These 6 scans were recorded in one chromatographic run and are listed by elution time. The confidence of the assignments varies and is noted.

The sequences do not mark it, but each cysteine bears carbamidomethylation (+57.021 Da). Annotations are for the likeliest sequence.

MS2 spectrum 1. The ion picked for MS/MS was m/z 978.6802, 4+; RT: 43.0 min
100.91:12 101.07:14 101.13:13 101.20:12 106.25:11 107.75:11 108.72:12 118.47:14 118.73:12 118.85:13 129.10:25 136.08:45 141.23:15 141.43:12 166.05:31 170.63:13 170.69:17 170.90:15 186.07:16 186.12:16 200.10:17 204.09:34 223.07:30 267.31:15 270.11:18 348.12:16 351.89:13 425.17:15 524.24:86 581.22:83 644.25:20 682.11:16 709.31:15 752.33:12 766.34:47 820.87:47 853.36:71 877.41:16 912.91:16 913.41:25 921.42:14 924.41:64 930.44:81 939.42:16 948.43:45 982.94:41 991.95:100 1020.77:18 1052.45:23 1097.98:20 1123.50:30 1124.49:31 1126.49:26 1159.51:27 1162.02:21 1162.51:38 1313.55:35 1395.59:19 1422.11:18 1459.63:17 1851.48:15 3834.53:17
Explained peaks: imm Q (101.07); imm Y (136.08); y1 (166.05); internal GK (186.12); internal AQ (200.10); b4-H2O++ (204.09); y2 (223.07); internal PN[Deamidated]G (270.11); b4 (425.17); b5 (524.24); y6 (581.22); y7 (709.31); y8 (766.34); b15++ (820.87); y9 (853.36); b17++ (912.91); y10 (924.41); b18-H2O++ (939.42); b18++ (948.43); b19-H2O++ (982.94); b19++ (991.95); y11 (1052.45); b21++ (1097.98); y12 (1123.50); y12 M+1 (1124.49); b22++ (1126.49); b11 (1159.51); b23++ (1162.02); b26++ (1313.55); b28-NH3++ (1422.11)
Rank 1: TEHGVPSQDAHPQQQPSASPN[Deamidated]GASTDYAQASGKPSSSGM[Oxidation]
Certainty: 0.95
Residues whose order the peaks leave open: T1-G4, P6-H11, P12-Q15, P16-S17, P20-N21, S24-D26, P34-S37

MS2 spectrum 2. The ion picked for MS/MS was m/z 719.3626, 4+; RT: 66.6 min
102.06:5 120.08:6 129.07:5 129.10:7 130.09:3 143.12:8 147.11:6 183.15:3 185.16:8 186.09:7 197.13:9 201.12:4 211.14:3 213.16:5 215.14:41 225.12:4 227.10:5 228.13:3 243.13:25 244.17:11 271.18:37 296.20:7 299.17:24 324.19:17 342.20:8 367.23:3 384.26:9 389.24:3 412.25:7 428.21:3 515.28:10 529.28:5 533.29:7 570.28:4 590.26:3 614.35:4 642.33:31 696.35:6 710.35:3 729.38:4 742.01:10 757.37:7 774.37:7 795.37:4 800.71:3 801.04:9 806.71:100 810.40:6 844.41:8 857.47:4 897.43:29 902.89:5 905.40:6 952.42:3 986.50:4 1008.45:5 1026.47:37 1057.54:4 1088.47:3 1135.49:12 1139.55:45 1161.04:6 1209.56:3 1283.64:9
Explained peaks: a1 (102.06); y1-H2O (129.10); y1-NH3 (130.09); y1 (147.11); internal LP-CO (183.15); internal IV-CO (185.16); internal VP (197.13); internal VT (201.12); internal LP (211.14); internal IV (213.16); a2 (215.14); b2-H2O (225.12); internal EP (227.10); b2 (243.13); y2 (244.17); b3-H2O (324.19); b3 (342.20); y5 (515.28); y10++ (529.28); internal PPHEE (590.26); y6 (614.35); y12++ (642.33); y7 (729.38); y20+++ (742.01); y14++ (757.37); y22+++ (806.71); y23+++ (844.41); y8 (857.47); y10 (1057.54); y21++ (1161.04); y22++ (1209.56); y12 (1283.64)
Rank 1: EIVLPPHEEESVTEPEAEKDVPSSPK as its M+2 isotope
Certainty: 0.99
Residues whose order the peaks leave open: E1-I2, H7-V12, T13-E14, P15-E16, A17-E18, P22-S24

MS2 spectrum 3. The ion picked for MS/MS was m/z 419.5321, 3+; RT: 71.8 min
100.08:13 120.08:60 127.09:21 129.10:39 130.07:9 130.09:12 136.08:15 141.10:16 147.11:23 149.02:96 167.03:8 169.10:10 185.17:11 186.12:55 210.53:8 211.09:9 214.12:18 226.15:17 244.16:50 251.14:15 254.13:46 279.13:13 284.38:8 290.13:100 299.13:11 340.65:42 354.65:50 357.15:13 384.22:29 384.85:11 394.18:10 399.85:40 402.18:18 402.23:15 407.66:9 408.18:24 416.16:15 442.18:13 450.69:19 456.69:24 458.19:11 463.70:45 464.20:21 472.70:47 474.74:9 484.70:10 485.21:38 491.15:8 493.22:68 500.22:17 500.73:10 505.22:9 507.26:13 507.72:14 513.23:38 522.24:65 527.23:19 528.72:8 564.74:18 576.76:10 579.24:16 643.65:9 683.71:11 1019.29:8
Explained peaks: imm F (120.08); y1-H2O (129.10); y1-NH3 (130.09); y1 (147.11); a2 (186.12); b2 (214.12); y2-H2O (226.15); y2 (244.16); y4-H2O (384.22); y4 (402.23); y7++ (416.16); y8-H2O++ (463.70); y8-NH3++ (464.20); y8++ (472.70); y9-H2O++ (513.23); y9++ (522.24); b5 (579.24)
Rank 1: NVVLDEFGTPK, carrying a calcium ion in place of two protons (+37.947 Da) at an undetermined site
Certainty: 0.90

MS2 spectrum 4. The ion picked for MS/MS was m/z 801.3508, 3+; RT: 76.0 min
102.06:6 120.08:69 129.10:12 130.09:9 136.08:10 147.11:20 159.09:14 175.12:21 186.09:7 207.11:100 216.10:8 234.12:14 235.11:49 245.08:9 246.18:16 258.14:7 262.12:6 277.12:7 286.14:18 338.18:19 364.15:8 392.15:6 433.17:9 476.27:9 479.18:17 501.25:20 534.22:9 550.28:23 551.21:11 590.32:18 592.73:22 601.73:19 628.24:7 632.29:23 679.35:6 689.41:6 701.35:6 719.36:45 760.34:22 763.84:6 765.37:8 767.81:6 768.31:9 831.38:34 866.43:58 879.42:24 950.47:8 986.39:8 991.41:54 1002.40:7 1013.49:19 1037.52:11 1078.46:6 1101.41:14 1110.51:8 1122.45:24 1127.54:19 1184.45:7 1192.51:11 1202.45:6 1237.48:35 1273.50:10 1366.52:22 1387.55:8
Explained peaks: imm E (102.06); imm F (120.08); y1-H2O (129.10); y1-NH3 (130.09); y1 (147.11); internal AN (186.09); internal NT (216.10); internal NF-CO (234.12); internal DE (245.08); y2 (246.18); a3 (258.14); internal NF (262.12); internal FE (277.12); b3 (286.14); b4 (433.17); y4 (476.27); b10++ (551.21); y5 (590.32); b11-H2O++ (592.73); b11++ (601.73); b12-H2O++ (628.24); y6-H2O (701.35); y6 (719.36); y13-NH3++ (763.84); b14++ (767.81); b14++ M+1 (768.31); y7 (866.43); b9 (986.39); y8 (1013.49); b10 (1101.41); y9-NH3 (1110.51); y9 (1127.54); b11-H2O (1184.45); b11 (1202.45); b12 (1273.50); b13 (1387.55)
Rank 1: DGLM[Oxidation]ATHDEDTANFFENTEVK as its M+2 isotope
Certainty: 0.98
Residues whose order the peaks leave open: D1-L3, A5-E9, T18-E19

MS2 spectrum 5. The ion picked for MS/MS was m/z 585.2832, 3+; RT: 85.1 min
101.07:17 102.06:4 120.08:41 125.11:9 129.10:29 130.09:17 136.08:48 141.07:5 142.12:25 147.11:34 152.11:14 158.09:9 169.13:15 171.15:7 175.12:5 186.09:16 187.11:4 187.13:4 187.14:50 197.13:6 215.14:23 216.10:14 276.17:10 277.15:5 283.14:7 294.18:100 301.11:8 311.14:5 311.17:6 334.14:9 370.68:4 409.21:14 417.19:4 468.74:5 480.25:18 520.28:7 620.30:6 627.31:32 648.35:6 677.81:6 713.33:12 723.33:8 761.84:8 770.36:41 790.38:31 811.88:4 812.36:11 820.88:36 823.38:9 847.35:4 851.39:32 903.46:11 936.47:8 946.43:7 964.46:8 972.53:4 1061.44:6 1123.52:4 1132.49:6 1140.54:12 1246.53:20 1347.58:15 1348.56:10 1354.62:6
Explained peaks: no assignments
Rank 1: none found

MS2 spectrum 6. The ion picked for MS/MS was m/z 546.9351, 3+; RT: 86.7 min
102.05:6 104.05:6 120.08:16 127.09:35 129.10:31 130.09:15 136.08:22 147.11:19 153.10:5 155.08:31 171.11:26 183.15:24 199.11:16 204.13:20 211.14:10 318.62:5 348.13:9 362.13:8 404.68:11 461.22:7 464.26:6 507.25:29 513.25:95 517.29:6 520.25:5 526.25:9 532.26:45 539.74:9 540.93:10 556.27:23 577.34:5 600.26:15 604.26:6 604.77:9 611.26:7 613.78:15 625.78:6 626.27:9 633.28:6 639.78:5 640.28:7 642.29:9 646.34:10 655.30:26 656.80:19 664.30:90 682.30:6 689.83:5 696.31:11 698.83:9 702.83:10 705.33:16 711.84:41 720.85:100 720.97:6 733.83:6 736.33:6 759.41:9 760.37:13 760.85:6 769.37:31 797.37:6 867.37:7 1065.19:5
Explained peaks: imm E (102.05); y1-H2O (129.10); y1-NH3 (130.09); y1 (147.11); a2 (171.11); internal PL-CO (183.15); b2 (199.11); y2 (204.13); internal PL (211.14); y14+++ (513.25); y5 (517.29); parent-H2O+++ (540.93); y11-H2O++ (604.77); y11++ (613.78); y6 (646.34); y12-H2O++ (655.30); y12++ (664.30); y13-H2O++ (711.84); y13++ (720.85); y7 (759.41); y14-H2O++ (760.37); y14-NH3++ (760.85); y14++ (769.37)
Rank 1: TPLTDNSIIEEALGK with a calcium ion in place of two protons (+37.947 Da); the site is not settled
Certainty: 0.90

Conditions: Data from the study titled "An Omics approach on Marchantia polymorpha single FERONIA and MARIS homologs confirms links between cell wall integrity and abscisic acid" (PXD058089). Source species: Marchantia polymorpha. Conditions of this sample: run type: fraction series; material: thallus with rhizoids; pooled conditions: Tak-1, Tak-2, Mpfer-1, Mpmri-1; extract: strong cation exchange fractionation; fraction: SCX fraction 6. Cleaved with trypsin. Instrument: Q Exactive Plus; fragmentation: HCD.